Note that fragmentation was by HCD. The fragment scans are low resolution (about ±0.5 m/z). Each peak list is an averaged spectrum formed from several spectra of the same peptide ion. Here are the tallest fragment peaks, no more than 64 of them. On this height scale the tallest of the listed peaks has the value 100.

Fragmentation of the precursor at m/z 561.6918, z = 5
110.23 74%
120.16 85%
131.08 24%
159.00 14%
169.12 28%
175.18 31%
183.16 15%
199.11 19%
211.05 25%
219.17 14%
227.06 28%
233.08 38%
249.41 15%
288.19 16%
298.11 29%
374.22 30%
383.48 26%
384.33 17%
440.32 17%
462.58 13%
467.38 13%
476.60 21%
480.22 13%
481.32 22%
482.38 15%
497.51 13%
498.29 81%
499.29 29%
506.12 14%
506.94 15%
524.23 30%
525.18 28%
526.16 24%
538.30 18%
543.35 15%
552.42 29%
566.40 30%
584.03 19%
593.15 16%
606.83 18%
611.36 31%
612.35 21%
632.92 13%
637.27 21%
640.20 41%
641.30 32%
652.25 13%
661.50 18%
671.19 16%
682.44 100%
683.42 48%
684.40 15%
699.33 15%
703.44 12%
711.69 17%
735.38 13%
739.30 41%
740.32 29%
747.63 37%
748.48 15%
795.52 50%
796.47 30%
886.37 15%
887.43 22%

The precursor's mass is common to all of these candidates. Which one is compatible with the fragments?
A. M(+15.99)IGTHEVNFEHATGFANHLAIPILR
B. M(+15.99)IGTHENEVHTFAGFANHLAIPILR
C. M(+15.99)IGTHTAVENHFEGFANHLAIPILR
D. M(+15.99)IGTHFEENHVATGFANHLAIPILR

Select D (M(+15.99)IGTHFEENHVATGFANHLAIPILR).

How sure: very high
Labelled peaks:
| m/z | ion |
|---|---|
| 175.18 | y(1) |
| 288.19 | y(2) |
| 498.29 | y(4) |
| 611.36 | y(5) |
| 682.44 | y(6) |
| 795.52 | y(7) |
| 632.92 | y(11)^2 |
| 661.50 | y(12)^2 |
| 747.63 | y(14)^2 |
| 606.83 | b(10)^2 |
| 233.08 | a(2) |
| 481.32 | y(4)-NH3 or b(8)^2 |
| 538.30 | b(9)^2 or b(5)-H2O |
| 110.23 | imm. H |
| 120.16 | imm. F |
| 499.29 | y(4) M+1 |
| 683.42 | y(6) M+1 |
| 796.47 | y(7) M+1 |